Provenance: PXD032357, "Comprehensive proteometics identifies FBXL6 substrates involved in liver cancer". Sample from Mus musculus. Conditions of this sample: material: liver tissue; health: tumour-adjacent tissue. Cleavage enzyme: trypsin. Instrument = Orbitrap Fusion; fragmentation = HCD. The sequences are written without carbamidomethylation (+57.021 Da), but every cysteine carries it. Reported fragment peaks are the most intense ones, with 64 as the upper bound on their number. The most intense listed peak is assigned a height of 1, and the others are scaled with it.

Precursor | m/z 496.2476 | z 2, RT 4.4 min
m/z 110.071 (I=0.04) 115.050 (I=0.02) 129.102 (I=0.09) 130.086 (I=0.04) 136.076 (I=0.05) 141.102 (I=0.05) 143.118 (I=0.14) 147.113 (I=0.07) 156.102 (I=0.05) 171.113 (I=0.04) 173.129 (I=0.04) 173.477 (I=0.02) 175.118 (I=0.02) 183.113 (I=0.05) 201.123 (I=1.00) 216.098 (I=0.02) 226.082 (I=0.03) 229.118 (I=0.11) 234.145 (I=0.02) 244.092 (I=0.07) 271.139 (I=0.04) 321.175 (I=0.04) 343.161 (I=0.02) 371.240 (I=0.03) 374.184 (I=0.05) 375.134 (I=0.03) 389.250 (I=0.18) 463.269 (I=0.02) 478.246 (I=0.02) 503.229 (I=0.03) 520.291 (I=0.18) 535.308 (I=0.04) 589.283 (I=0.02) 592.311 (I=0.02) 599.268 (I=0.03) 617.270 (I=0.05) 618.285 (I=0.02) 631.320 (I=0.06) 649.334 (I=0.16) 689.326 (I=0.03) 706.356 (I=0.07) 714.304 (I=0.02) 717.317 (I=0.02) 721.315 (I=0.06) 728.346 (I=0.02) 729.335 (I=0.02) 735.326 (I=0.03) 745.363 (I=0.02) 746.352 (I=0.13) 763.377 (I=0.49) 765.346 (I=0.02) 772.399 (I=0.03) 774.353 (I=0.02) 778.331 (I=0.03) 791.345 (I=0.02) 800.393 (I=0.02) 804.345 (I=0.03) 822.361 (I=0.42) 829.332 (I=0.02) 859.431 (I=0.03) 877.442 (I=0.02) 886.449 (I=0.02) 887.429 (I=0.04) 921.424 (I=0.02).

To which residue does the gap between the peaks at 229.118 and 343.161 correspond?
They sit 114.043 apart, and that matches asparagine (N) (residue mass 114.043).

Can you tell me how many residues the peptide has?
Peptide length = 7 residues.

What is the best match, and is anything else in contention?
- DINEMK[GG]K, probability 99%

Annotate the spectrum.
129.102: y1-18 | 130.086: y1-17 | 147.113: y1 | 201.123: a2 | 216.098: int. NE-28 | 226.082: int. NE-18 | 229.118: b2 | 244.092: int. NE | 343.161: b3 | 371.240: y2-18 | 374.184: int. MK[GG] | 375.134: int. NEM | 389.250: y2 | 503.229: int. EMK[GG] | 520.291: y3 | 617.270: int. NEMK[GG] | 631.320: y4-18 | 649.334: y4 | 745.363: y5-18 | 746.352: y5-17 | 763.377: y5 | 859.431: y6-17

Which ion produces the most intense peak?
The peak at m/z 201.123 belongs to a2, i.e. the first 2 residues (DI), charge 1+, minus CO.